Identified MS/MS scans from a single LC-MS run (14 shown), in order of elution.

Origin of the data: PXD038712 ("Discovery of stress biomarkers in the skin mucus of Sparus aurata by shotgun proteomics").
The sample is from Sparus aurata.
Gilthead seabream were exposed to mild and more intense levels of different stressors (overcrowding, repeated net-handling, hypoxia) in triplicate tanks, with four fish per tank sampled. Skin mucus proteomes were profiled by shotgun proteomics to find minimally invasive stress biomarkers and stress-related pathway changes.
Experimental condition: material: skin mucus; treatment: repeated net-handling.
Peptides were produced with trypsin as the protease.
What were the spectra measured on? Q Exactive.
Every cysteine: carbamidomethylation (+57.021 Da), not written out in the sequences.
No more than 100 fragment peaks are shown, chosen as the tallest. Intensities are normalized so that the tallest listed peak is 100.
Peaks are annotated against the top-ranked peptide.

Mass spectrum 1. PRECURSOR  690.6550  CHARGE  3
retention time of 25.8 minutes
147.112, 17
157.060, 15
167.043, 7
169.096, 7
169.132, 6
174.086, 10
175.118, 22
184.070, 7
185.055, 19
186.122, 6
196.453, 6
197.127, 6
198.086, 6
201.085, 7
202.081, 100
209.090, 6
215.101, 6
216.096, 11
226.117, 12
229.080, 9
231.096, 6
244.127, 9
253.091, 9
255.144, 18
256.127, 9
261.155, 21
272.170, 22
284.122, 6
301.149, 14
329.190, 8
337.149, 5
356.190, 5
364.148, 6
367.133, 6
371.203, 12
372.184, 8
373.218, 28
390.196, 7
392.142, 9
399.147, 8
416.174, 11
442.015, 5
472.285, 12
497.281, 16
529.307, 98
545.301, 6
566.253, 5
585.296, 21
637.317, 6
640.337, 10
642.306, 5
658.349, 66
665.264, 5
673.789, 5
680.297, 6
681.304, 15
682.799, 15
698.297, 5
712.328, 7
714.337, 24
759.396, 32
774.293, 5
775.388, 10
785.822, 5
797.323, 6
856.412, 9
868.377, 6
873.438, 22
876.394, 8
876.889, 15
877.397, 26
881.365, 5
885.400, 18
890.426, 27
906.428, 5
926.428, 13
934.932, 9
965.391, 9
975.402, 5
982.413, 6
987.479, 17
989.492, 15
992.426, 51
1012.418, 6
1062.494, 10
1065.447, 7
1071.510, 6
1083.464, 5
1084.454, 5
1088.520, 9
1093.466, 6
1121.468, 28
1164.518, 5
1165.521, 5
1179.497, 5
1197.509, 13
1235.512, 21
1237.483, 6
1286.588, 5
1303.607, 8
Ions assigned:
  202.081 b2
  529.307 y5
  658.349 y6
  759.396 y7
  373.218 y3
  877.397 y16-NH3^2 13C
  272.170 y2
  175.118 y1
  873.438 y8
  185.055 b2-NH3
  885.400 y16^2
  255.144 y2-NH3
  987.479 y9
  876.889 y16-NH3^2
  301.149 b3
  926.428 y17-NH3^2
  1197.509 b11
  472.285 y4
  216.096 int(NT)
  416.174 b4
  640.337 y6-H2O
  174.086 a2
  965.391 b9-NH3
  856.412 y8-NH3
  934.932 y17^2
  1088.520 y10
  253.091 int(DH)
  876.394 y16-H2O^2
  1303.607 y12
  399.147 b4-NH3
  184.070 b2-H2O
  712.328 y13-NH3^2
  1065.447 b10-H2O
  284.122 b3-NH3
  231.096 int(TE)
  215.101 int(VD)
  982.413 b9
  198.086 int(NT-H2O)
  367.133 int(DHN)
  1071.510 y10-NH3
  1286.588 y12-NH3
  356.190 y3-NH3
  881.365 b8
  1083.464 b10
  1179.497 b11-H2O
First choice: SNVDVDHNTTNNTEGVTPR, 0.99

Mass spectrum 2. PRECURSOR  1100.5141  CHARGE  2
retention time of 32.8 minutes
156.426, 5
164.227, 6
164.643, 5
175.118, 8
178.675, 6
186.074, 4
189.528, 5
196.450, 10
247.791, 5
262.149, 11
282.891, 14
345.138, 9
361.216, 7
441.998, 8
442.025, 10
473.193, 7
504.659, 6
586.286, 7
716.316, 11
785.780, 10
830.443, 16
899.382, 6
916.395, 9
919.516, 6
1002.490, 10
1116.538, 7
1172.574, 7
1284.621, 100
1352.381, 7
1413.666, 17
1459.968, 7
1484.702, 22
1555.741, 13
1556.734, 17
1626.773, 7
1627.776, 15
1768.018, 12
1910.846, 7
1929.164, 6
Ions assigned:
  1284.621 y12
  1484.702 y14
  1413.666 y13
  1556.734 y15 13C
  830.443 y7
  1555.741 y15
  716.316 b8
  262.149 y2
  1002.490 y9
  916.395 b10
  345.138 b3
  175.118 y1
  361.216 y3
  1116.538 y10
  1626.773 y16
First choice: TNETGAAAAEPANGDQQNVVSR, 0.99

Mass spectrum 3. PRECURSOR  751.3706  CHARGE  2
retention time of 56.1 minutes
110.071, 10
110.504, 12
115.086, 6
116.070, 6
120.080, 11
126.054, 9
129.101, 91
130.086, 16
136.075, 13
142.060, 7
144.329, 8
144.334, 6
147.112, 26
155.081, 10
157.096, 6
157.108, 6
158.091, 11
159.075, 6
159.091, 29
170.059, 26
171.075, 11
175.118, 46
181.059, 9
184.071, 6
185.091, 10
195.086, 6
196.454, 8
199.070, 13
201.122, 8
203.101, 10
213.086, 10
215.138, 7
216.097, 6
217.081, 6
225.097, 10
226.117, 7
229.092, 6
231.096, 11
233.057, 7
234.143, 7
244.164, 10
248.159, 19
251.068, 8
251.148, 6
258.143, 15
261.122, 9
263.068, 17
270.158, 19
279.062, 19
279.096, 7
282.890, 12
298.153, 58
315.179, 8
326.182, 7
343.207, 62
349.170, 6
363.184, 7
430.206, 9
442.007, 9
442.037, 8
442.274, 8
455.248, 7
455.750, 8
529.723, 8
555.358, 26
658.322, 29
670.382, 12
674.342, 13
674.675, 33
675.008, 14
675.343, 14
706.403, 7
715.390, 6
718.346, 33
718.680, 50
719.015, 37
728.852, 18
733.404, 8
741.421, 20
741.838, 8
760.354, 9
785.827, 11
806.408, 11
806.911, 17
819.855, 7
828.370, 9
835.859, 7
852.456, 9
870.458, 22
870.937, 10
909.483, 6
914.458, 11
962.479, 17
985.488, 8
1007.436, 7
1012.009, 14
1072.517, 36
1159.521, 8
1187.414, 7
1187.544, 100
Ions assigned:
  1187.544 y11
  343.207 y3
  298.153 b2-NH3
  175.118 y1
  1072.517 y10
  159.091 W immonium
  658.322 y12^2
  555.358 y5
  870.458 y8
  741.421 y7
  670.382 y6
  158.091 y1-NH3
  852.456 y8-H2O
  430.206 b3
  1159.521 b10
  985.488 y9
  315.179 b2
  442.274 y4
  326.182 y3-NH3
  157.108 y1-H2O
First choice: WKDSDEADLVPAR, 0.99

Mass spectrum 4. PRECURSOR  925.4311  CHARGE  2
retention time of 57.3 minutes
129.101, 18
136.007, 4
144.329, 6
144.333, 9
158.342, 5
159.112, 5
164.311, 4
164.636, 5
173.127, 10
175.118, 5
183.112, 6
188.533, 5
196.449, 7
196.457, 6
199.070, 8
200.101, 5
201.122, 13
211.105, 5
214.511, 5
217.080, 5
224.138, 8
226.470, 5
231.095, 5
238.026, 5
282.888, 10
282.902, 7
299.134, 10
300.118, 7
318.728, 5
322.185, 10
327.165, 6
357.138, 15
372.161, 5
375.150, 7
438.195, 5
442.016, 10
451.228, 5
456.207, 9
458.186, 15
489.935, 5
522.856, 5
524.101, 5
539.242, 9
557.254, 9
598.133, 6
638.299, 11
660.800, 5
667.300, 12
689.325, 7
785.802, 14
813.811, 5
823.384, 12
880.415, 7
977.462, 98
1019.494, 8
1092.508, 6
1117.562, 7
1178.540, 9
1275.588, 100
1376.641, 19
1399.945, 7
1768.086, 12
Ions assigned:
  1275.588 y12
  977.462 y9
  1376.641 y13
  201.122 b2
  823.384 y7
  667.300 y5
  638.299 y12^2
  173.127 a2
  299.134 int(PSN)
  322.185 y2
  557.254 b6-H2O
  1178.540 y11
  456.207 b5-H2O
  199.070 int(SE-H2O)
  880.415 y8
  375.150 int(TGSE)
  327.165 b4-H2O
  183.112 b2-H2O
  231.095 int(ET)
  451.228 y3
  175.118 y1
  217.080 int(SE)
First choice: VTGSETPSNPGGVSEEFR, 0.99

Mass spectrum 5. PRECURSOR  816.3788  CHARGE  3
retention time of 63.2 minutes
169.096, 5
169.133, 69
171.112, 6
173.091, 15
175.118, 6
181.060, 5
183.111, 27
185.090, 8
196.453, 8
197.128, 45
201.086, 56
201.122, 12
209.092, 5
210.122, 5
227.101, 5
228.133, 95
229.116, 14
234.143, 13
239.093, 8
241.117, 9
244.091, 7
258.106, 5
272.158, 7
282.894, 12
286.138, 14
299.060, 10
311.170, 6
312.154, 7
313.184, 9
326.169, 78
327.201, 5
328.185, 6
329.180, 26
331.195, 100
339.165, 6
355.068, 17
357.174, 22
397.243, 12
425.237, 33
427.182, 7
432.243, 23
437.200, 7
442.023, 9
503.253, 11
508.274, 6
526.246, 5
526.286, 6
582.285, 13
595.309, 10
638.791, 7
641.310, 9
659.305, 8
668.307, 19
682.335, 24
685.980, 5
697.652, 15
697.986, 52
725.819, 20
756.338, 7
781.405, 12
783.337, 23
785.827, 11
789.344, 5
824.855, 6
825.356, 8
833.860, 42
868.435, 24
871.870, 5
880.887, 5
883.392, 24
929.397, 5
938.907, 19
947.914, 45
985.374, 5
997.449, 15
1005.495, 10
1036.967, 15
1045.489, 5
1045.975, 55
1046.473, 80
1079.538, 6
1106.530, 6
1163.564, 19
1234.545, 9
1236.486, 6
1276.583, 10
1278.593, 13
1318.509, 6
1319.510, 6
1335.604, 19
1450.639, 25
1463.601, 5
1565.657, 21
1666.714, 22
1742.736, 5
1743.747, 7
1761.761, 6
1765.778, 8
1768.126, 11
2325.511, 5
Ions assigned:
  331.195 y3
  228.133 b3
  326.169 int(EPV)
  425.237 int(PVEV)
  329.180 a4
  682.335 b7
  868.435 y8
  432.243 y4
  357.174 b4
  1163.564 y11
  668.307 y13^2
  1335.604 y13
  938.907 y18-NH3^2
  1036.967 y20-NH3^2
  286.138 int(TPS)
  234.143 y2
  1278.593 y12
  582.285 y11^2
  781.405 b8
  503.253 y9^2
  595.309 y5
  1005.495 y9
  641.310 int(PVEVTD)
  313.184 y3-H2O
  825.356 b17-NH3^2 13C
  659.305 y13-H2O^2
  437.200 int(SVSY)
  339.165 b4-H2O
  526.286 int(PVEVT)
  328.185 int(VEV)
  1106.530 y10
  824.855 b17-NH3^2
  210.122 b3-H2O
  1045.489 y20^2
First choice: GVAEPVEVTDNGDGTHSVSYTPSK selected as M+1, 0.90

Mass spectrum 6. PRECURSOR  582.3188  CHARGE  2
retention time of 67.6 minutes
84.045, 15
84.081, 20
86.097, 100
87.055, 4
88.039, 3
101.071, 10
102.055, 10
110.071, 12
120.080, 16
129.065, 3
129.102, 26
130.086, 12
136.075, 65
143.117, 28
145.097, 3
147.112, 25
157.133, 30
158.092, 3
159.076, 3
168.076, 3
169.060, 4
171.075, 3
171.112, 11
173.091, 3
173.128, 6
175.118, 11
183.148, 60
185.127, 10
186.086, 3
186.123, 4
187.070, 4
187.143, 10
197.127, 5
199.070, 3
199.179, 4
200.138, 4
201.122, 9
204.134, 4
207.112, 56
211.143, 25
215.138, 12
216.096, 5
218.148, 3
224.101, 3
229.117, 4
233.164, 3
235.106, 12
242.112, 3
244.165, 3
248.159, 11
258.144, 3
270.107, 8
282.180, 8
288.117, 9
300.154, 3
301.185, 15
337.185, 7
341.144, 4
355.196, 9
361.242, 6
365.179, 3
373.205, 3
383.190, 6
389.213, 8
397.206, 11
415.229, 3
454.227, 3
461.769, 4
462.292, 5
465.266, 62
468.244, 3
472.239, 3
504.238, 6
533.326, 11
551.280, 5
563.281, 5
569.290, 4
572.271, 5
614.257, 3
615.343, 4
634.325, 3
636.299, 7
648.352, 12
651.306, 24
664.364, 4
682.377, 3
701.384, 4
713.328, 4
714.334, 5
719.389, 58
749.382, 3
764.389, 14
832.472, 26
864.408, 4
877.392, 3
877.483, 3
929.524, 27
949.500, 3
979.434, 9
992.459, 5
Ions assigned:
  86.097 L/I immonium
  136.075 Y immonium
  465.266 y9^2
  183.148 int(PL-CO)
  719.389 y7
  207.112 a2
  157.133 int(LA-CO)
  929.524 y9
  832.472 y8
  129.102 y1-H2O
  211.143 int(PL)
  147.112 y1
  84.081 K-NH3 immonium
  648.352 y6
  215.138 int(TL)
  130.086 y1-NH3
  235.106 b2
  248.159 y2
  397.206 int(PLAD)
  533.326 y5
  185.127 int(LA)
  187.143 int(TL-CO)
  288.117 int(DAT)
  282.180 int(PLA)
  270.107 int(DAT-H2O)
  361.242 y3
  197.127 int(TL-H2O)
  462.292 y4
  569.290 int(PLADAT)
  187.070 int(AD)
  701.384 y7-H2O
  88.039 D immonium
  159.076 int(AD-CO)
  173.091 int(AT)
  145.097 int(AT-CO)
  300.154 int(LAD)
  468.244 int(PLADA)
First choice: AYPLADATLTK, 0.99

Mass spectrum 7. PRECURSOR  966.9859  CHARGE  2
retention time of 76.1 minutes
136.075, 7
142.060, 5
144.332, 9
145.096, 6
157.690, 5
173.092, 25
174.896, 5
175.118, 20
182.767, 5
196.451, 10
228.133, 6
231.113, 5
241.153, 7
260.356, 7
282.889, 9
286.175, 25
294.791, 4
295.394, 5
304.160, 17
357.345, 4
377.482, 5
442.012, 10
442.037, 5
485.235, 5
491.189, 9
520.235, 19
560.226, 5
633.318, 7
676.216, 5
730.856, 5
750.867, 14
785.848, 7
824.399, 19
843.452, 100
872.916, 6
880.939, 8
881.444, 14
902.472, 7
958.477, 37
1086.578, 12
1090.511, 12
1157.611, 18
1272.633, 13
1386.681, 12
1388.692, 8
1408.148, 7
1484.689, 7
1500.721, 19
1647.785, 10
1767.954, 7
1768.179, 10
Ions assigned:
  843.452 y7
  958.477 y8
  173.092 b2
  286.175 b3
  175.118 y1
  824.399 y14^2
  1500.721 y13
  520.235 y4
  1157.611 y10
  304.160 y2
  750.867 y13^2
  881.444 y15^2 13C
  1272.633 y11
  1090.511 b10
  1086.578 y9
  1386.681 y12
  1647.785 y14
  491.189 int(FNND)
  880.939 y15^2
  633.318 y5
  145.096 a2
First choice: TAIFNNDAKDPIISEER, 0.99

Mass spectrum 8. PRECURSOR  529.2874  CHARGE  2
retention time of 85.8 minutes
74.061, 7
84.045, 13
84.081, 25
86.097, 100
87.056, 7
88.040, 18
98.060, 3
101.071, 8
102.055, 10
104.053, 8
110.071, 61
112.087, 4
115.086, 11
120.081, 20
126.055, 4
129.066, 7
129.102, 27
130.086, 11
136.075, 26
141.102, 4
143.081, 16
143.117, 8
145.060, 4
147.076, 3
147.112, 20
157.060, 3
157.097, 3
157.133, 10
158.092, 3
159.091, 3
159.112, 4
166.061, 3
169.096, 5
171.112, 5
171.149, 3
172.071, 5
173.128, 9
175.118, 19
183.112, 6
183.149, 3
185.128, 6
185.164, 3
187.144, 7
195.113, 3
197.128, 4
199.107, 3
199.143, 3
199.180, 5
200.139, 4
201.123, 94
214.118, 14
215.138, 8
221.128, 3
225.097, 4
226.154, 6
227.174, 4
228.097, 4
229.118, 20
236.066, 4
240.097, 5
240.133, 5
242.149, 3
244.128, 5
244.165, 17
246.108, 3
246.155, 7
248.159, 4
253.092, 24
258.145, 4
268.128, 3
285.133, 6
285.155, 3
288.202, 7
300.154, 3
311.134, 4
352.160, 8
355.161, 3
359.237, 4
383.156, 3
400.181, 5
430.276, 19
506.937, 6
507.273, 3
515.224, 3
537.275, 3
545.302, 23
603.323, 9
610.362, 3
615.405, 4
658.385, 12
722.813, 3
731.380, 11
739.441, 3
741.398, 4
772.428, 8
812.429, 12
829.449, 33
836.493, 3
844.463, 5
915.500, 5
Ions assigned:
  86.097 L/I immonium
  201.123 a2
  829.449 y8
  545.302 y5
  229.118 b2
  430.276 y4
  175.118 y1
  88.040 a1
  658.385 y6
  772.428 y7
  246.155 y2
  87.056 N immonium
  400.181 b4
  359.237 y3
  258.145 a3
  112.087 R-NH3 immonium
  158.092 y1-NH3
  285.155 int(LGN)
  300.154 int(LDA)
  268.128 b3-H2O
  383.156 b4-NH3
First choice: DLGNLDAIAR, 0.99

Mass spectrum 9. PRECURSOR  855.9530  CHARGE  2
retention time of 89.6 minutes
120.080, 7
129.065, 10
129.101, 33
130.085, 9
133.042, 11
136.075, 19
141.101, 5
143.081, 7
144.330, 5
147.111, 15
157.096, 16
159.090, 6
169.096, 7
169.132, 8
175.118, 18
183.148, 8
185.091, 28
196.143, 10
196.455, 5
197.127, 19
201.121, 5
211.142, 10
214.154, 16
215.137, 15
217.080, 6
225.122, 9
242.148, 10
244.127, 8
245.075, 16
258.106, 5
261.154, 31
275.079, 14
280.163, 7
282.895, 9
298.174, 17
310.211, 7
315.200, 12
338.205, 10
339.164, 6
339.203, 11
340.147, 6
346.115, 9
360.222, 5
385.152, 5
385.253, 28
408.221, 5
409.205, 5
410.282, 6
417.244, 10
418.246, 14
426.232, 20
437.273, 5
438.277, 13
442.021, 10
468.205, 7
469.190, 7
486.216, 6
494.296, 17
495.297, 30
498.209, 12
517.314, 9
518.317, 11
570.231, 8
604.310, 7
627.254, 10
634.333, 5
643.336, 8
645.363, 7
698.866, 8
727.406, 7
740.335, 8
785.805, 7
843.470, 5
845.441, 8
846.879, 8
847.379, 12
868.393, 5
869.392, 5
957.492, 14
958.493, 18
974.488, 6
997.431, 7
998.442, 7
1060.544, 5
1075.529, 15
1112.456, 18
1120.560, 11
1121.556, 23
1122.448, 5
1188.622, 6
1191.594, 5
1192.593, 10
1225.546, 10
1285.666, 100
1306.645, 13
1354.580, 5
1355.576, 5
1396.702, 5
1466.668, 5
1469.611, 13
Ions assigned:
  1285.666 y11
  185.091 b2
  426.232 b4
  175.118 y1
  298.174 b3
  157.096 a2
  1075.529 y9
  339.203 int(PLQ)
  845.441 y7
  643.336 y11^2
  280.163 b3-H2O
  645.363 y5
  974.488 y8
  1188.622 y10
  408.221 b4-H2O
  634.333 y11-H2O^2
  409.205 b4-NH3
  1396.702 y12-NH3
First choice: SPLQPLTEAETQQLR, 0.99
Looks chimeric with: EICNAYTELNDPIR (2+), giving y3 385.253, y6 727.406, y8 957.492, y9 1120.560, y10 1191.594

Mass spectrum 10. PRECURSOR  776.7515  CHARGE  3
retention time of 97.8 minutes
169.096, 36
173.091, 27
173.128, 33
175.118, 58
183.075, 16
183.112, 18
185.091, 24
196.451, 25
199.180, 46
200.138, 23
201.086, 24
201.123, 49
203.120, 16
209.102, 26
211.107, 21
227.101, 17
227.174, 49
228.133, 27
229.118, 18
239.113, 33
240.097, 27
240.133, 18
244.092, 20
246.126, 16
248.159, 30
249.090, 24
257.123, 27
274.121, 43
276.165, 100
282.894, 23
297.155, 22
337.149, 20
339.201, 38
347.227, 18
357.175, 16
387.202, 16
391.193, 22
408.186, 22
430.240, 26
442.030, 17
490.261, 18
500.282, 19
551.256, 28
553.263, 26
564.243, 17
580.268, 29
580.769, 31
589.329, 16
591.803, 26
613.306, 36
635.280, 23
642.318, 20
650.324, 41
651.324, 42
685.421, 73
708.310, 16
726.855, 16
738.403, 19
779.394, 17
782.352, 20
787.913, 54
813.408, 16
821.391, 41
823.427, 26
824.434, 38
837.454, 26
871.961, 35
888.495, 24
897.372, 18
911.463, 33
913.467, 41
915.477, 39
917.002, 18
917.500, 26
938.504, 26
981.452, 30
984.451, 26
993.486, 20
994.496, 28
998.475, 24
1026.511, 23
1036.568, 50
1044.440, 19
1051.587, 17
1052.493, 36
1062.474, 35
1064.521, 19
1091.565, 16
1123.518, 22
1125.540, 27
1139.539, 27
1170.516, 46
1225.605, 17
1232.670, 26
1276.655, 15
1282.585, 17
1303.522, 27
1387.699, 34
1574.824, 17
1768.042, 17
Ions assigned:
  685.421 y6
  1036.568 y20^2
  650.324 b7
  239.113 b2-H2O
  248.159 y2
  257.123 b2
  240.097 b2-NH3
  917.500 y17^2 13C
  888.495 y16^2
  408.186 b4-NH3
  337.149 b3-NH3
  347.227 y3
  917.002 y17^2
  813.408 b16-H2O^2
  1091.565 b21^2
First choice: QQPAAGPPIGSHNQFIPLQVTK, 0.90

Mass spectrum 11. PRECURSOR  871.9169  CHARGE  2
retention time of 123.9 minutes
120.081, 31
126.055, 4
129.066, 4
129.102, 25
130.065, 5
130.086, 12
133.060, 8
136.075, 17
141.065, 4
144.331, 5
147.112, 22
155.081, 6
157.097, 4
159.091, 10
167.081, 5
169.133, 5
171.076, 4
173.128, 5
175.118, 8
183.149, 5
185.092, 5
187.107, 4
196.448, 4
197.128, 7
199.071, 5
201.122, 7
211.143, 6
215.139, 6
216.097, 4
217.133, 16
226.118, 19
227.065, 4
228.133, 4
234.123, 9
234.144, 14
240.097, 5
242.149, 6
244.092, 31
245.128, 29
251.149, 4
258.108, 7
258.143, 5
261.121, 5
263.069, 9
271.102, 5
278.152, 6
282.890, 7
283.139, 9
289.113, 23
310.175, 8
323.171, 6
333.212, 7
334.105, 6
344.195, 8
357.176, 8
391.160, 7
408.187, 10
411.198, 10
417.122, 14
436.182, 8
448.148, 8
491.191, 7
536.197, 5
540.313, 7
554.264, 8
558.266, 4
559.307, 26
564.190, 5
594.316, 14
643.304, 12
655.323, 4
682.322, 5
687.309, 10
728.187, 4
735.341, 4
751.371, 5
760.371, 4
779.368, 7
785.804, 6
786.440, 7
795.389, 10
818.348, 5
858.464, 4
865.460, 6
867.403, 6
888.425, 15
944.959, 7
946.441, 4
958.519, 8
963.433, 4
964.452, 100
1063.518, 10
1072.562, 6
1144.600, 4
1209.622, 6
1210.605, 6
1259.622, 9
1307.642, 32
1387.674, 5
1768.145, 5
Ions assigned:
  964.452 y8
  1307.642 y11
  120.081 F immonium
  129.102 y1-H2O
  289.113 b3
  147.112 y1
  130.086 y1-NH3
  687.309 int(PGQQFE)
  1063.518 y9
  408.187 a4
  411.198 int(PGQQ)
  283.139 int(PGQ)
  436.182 b4
  344.195 int(PFV)
  554.264 y4
  779.368 b7
  867.403 y7
  278.152 y2
  1210.605 y10
  271.102 b3-H2O
  261.121 a3
  682.322 y5
  751.371 a7
  558.266 int(PGQQF)
  946.441 y8-H2O
First choice: SSNFPFVPGQQFEMK, 0.99

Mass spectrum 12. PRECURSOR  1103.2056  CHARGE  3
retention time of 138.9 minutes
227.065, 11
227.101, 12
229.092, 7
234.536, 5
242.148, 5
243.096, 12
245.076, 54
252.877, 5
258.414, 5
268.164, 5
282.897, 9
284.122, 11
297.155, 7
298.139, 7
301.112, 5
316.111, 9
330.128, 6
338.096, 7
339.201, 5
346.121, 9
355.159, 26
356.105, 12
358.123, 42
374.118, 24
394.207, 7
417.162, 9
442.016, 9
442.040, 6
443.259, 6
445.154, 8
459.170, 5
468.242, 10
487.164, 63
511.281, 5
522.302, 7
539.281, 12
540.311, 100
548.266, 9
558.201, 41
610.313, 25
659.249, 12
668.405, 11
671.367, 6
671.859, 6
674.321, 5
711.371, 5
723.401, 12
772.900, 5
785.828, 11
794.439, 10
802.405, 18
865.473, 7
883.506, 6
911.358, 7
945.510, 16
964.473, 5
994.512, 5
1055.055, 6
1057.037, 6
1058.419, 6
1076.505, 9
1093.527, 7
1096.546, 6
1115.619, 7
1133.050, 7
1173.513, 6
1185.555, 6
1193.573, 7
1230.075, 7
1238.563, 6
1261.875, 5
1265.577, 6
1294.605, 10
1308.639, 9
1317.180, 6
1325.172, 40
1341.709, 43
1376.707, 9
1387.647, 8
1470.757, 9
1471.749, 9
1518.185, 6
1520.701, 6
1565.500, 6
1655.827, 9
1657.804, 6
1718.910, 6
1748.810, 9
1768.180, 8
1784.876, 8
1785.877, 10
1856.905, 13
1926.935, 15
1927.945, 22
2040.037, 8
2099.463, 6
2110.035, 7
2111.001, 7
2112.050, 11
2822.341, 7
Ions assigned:
  540.311 y5
  487.164 b4
  1341.709 y12
  358.123 b3
  558.201 b5
  1325.172 y25^2
  355.159 int(PEQ)
  610.313 int(PEQLAA)
  374.118 int(EDE)
  1927.945 y18 13C
  945.510 y8
  1926.935 y18
  243.096 b2
  659.249 b6
  539.281 int(PEQLA)
  356.105 int(EDE-H2O)
  668.405 y6
  468.242 int(PEQL)
  1785.877 y16 13C
  1471.749 y13 13C
  316.111 int(DEA)
  417.162 int(DEAT)
  1470.757 y13
  1655.827 y15
  1784.876 y16
  445.154 int(EDEA)
  2040.037 y19
  394.207 int(PPAQ)
  297.155 int(PAQ)
  298.139 int(AEP)
  1115.619 y10
  330.128 a3
  443.259 y4
  459.170 a4
First choice: [+42.0106]-AEDEATPEQLAAIAAENAEPEAVNYKPPAQK, 0.99

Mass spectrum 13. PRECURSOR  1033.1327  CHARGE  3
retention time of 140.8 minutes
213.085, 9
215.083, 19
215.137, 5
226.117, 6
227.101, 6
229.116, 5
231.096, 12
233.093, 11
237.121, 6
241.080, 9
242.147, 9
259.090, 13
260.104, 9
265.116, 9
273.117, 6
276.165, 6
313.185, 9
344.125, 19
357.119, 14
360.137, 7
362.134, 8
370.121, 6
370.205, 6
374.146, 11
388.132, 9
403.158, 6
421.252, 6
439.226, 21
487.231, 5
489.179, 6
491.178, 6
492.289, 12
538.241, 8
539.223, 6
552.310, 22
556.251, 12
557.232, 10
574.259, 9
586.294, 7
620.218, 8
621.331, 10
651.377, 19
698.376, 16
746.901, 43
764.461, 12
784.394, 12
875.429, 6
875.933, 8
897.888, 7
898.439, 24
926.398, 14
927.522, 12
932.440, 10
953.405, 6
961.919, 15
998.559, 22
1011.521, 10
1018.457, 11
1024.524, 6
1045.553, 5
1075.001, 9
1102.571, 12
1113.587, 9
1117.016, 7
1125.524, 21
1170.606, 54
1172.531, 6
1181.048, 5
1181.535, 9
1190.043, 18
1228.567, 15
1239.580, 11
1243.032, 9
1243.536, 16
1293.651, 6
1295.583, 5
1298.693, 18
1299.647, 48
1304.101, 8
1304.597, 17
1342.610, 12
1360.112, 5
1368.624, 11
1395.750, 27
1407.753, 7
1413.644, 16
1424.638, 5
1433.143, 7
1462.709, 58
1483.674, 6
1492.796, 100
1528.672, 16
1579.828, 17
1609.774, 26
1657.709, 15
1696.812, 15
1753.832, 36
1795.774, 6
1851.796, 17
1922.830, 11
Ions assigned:
  898.439 y7
  1125.524 y20^2
  215.083 b2-H2O
  344.125 b3-H2O
  1190.043 y21^2
  1304.597 y23^2 13C
  1851.796 y16
  1528.672 y13
  1413.644 y12
  1657.709 y14
  1228.567 y10
  961.919 y17^2
  926.398 y16^2
  1342.610 y11
  784.394 y6
  492.289 y4
  233.093 b2
  1368.624 y24^2
  1018.457 y18^2
  1922.830 y17
  1239.580 y22^2
  1011.521 y8
  621.331 y5
  1181.535 y21-NH3^2
  388.132 int(EEE)
  1075.001 y19^2
  242.147 int(LAG)
  1304.101 y23^2
  620.218 b5
  362.134 b3
  360.137 int(TEE)
  897.888 y15^2
  1433.143 y25^2
  1117.016 y20-NH3^2
  370.121 int(EEE-H2O)
  491.178 b4
  1483.674 y26^2
  489.179 int(TEEE)
  421.252 y3
  953.405 y17-NH3^2
  1181.048 y21-H2O^2
  1295.583 y23-NH3^2
  1360.112 y24-NH3^2
  1424.638 y25-NH3^2
First choice: MTEEEVETLLAGHEDANGCINYEAFVR, 0.99
Looks chimeric with: ALQGSFYEGDAYIVLYTR (2+), giving y2 276.165, b3 313.185, b4 370.205, y3 439.226, y4 552.310, y5 651.377, y6 764.461, y7 927.522, y8 998.559, y9 1113.587, y10 1170.606, y11 1299.647, y12 1462.709, y13 1609.774, y14 1696.812, y15 1753.832

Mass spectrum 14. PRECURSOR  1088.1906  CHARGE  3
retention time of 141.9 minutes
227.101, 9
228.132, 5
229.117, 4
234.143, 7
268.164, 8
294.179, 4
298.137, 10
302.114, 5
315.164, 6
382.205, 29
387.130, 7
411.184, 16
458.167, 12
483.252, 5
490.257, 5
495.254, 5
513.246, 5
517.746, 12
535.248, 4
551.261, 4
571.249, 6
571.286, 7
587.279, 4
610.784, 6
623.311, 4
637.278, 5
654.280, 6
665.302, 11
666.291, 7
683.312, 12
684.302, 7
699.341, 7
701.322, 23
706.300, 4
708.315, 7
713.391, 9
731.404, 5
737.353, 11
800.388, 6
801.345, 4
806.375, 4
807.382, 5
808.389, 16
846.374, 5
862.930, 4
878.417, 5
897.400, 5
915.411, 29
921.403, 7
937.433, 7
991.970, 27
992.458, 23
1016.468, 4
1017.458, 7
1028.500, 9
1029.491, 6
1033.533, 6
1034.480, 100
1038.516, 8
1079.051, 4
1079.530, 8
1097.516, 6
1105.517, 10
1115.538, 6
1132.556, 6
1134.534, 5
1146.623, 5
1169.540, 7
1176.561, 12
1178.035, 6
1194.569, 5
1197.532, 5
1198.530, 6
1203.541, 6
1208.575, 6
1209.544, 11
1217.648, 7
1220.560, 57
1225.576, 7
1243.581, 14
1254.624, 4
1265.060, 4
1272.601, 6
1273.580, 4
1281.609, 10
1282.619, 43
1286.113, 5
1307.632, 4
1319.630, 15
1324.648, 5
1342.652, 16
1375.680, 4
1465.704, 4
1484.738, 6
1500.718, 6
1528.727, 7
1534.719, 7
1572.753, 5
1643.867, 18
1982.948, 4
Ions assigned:
  1034.480 y9
  1220.560 y10
  382.205 int(PGLN)
  701.322 b7
  808.389 y7
  1319.630 y11
  683.312 b7-H2O
  517.746 y9^2
  737.353 y6
  298.137 int(PEA)
  1281.609 y22^2
  268.164 int(PGL)
  1017.458 y9-NH3
  699.341 int(PPTFQQ)
  1534.719 y13
  234.143 y2
  937.433 y8
  684.302 b7-NH3
  571.286 int(PPTFQ)
  610.784 y10^2
  1203.541 y10-NH3
  1500.718 b14
  654.280 int(PEANQN)
  1272.601 y22-H2O^2
  315.164 int(SQV)
  495.254 y4
  302.114 b3-H2O
  1016.468 y9-H2O
  623.311 y5
  587.279 b6
First choice: MSTPGLNPPTFQQTDLSQVWPEANQNFSK, 0.90